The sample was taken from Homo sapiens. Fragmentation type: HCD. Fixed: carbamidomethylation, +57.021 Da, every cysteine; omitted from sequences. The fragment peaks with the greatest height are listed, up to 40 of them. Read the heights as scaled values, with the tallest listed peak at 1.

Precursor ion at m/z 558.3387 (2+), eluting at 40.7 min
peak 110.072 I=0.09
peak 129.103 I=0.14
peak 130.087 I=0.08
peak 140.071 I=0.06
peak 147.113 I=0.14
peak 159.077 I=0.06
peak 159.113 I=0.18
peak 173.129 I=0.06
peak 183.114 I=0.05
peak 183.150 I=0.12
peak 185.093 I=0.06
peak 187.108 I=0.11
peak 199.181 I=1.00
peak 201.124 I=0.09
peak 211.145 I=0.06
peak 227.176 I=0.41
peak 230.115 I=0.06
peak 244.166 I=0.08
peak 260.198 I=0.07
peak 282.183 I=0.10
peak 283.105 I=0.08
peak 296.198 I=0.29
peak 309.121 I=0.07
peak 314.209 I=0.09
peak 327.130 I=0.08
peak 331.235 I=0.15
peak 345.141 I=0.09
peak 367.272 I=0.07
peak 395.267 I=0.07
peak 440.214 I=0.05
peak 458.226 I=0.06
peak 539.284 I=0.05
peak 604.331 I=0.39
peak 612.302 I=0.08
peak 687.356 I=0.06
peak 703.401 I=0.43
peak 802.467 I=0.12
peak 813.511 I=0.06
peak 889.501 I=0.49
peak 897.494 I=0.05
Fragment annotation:
ion	m/z
y1 +K	147.113
y2 +L	260.198
y3 +A	331.235
y6 +GTD	604.331
y7 +V	703.401
y8 +V	802.467
y9 +S	889.501
b2 +IL	227.176
b3 +S	314.209
y1-H2O	129.103
y1-NH3	130.087
b3-H2O	296.198
b4-H2O	395.267
a2	199.181
internal GT	159.077
internal SV-CO	159.113
internal LS-CO	173.129
internal LS-H2O	183.114
internal SV	187.108
internal LS	201.124
internal GTDA	345.141
Call: ILSVVGTDALK [confident]
Elemental formula: C50H90N12O16 | Precursor mass error: +2.8 ppm | Intensity explained: 77% | Backbone bonds with an ion: 7 of 10 | Observed mass: 1114.663 Da | Residues the ladder does not order: G6-D8